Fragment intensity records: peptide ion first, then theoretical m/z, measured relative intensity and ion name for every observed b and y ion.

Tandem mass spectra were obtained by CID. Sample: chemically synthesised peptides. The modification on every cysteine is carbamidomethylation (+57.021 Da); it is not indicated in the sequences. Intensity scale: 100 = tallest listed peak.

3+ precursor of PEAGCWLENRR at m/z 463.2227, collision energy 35
166.114 1 y2++
175.119 1 y1
223.135 5 y3++
227.103 12 b2
287.656 1 y4++
298.140 3 b3
331.220 1 y2
344.198 1 y5++
355.161 1 b4
437.238 2 y6++
445.263 3 y3
515.192 1 b5
517.253 2 y7++
545.764 19 y8++
574.306 1 y4
581.283 100 y9++
607.275 1 b10++
645.804 95 y10++
687.390 1 y5
701.271 1 b6
814.355 1 b7
873.469 1 y6
943.398 1 b8
1057.441 1 b9
1090.521 1 y8
1161.558 1 y9

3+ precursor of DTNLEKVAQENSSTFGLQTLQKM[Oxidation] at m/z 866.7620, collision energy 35
268.149 1 y4++
294.148 19 y2
331.125 1 b3
351.177 1 b6++
422.207 14 y3
436.230 1 b8++
439.244 3 y7++
444.209 4 b4
500.259 5 b9++
535.291 13 y4
541.289 7 y9++
564.780 3 b10++
573.251 12 b5
591.813 6 y10++
621.802 5 b11++
635.329 8 y11++
636.339 41 y5
665.318 29 b12++
678.845 9 y12++
701.346 14 b6
735.867 16 y13++
759.358 10 b14++
764.397 35 y6
800.388 25 y14++
800.415 25 b7
832.892 12 b15++
871.452 10 b8
877.481 10 y7
899.936 8 y16++
917.945 30 b17++
934.503 55 y8
949.470 7 y17++
981.974 17 b18++
999.511 18 b9
1013.517 7 y18++
1032.498 32 b19++
1078.039 8 y19++
1081.571 38 y9
1089.040 54 b20++
1128.553 10 b10
1153.069 100 b21++
1182.619 7 y10
1191.602 4 y21++
1217.116 80 b22++
1242.596 8 b11
1269.651 7 y11
1329.628 5 b12
1356.683 8 y12
1416.660 3 b13
1470.726 1 y13
1517.708 5 b14
1599.768 1 y14
1664.776 5 b15
1721.798 1 b16
1798.864 1 y16
1834.882 3 b17
1962.940 1 b18

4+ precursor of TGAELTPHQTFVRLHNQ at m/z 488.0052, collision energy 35
147.076 3 y1
159.076 9 b2
223.126 1 y5+++
230.114 5 b3
256.135 1 y4++
256.149 1 y6+++
261.119 4 y2
334.185 1 y5++
338.854 2 y8+++
359.156 7 b4
398.178 2 y3
404.203 2 b8++
427.227 9 y10+++
457.254 2 y7++
459.578 30 y11+++
468.233 100 b9++
472.240 17 b5
493.260 2 y12+++
507.778 2 y8++
511.262 2 y4
517.947 2 b14+++
518.757 2 b10++
530.955 25 y13+++
563.634 9 b15+++
571.807 5 y9++
573.288 4 b6
592.291 45 b11++
601.648 16 b16+++
616.655 57 y16+++
640.336 6 y10++
667.363 1 y5
670.341 1 b7
688.863 19 y11++
719.875 1 b13++
739.387 14 y12++
766.432 3 y6
776.418 1 b14++
795.929 13 y13++
807.400 1 b8
860.450 2 y14++
913.500 1 y7
924.479 1 y16++
1014.548 1 y8
1036.506 1 b10
1142.607 1 y9

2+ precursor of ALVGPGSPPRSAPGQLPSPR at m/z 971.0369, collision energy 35
272.172 1 y2
284.197 1 b3
341.218 4 b4
359.204 3 y3
438.271 8 b5
456.257 39 y4
495.293 4 b6
505.275 2 y10++
510.285 3 b11++
569.341 15 y5
582.325 9 b7
583.325 8 y11++
594.330 2 b13++
631.852 6 y12++
679.377 6 b8
680.378 100 y13++
686.870 2 b15++
697.399 8 y6
723.894 21 y14++
743.412 9 b16++
752.405 5 y15++
754.421 7 y7
776.430 3 b9
800.931 34 y16++
829.442 37 y17++
835.455 5 b18++
851.473 94 y8
878.976 20 y18++
922.510 47 y9
932.531 34 b10
935.518 15 y19++
1009.543 73 y10
1019.563 17 b11
1090.600 38 b12
1165.644 2 y11
1187.653 4 b13
1244.675 10 b14
1262.696 5 y12
1359.749 6 y13
1372.733 25 b15
1446.781 2 y14
1485.817 77 b16
1503.803 1 y15
1582.870 1 b17
1600.855 5 y16
1657.877 1 y17
1669.902 19 b18
1756.945 1 y18
1766.955 5 b19

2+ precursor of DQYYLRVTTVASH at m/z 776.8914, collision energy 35
243.109 10 y2
244.093 4 b2
314.146 19 y3
357.693 1 y7++
407.156 5 b3
413.214 7 y4
420.206 1 b6++
469.740 1 b7++
492.285 1 y9++
514.262 10 y5
520.264 1 b8++
570.219 4 b4
573.817 4 y10++
615.310 8 y6
620.322 2 b10++
655.349 9 y11++
655.841 8 b11++
683.304 1 b5
699.357 2 b12++
714.378 6 y7
719.378 100 y12++
839.405 9 b6
870.479 10 y8
938.473 11 b7
983.563 9 y9
1039.521 18 b8
1140.568 13 b9
1146.627 6 y10
1239.637 56 b10
1309.690 5 y11
1310.674 61 b11
1397.706 60 b12